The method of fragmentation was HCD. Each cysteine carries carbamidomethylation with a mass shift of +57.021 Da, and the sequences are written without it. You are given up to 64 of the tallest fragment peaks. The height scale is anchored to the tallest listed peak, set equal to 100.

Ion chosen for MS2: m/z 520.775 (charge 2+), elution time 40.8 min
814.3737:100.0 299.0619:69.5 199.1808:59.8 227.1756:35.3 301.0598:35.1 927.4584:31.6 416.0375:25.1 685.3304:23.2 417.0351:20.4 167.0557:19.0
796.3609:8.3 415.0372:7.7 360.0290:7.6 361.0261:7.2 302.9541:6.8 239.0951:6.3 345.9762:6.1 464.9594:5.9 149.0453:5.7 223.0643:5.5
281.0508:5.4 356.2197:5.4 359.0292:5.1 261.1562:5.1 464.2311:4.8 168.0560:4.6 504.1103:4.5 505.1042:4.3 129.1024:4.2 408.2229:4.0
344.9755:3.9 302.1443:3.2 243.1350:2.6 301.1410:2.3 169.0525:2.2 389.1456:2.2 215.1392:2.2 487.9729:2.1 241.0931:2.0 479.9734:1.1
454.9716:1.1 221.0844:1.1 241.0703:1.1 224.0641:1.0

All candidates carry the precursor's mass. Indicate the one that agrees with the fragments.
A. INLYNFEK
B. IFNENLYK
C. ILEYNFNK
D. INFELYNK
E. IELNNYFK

ILEYNFNK (C). Matched b and y ions by option: 2 for A, 3 for B, 8 for C, 3 for D and 5 for E.

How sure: 0.98
Labelled peaks: 129.10 (y1-18), 199.18 (a2), 215.14 (LE-28 internal), 227.18 (b2), 243.14 (LE internal), 261.16 (y2), 356.22 (b3), 408.22 (y3), 464.23 (y7^2), 685.33 (y5), 796.36 (y6-18), 814.37 (y6), 927.46 (y7)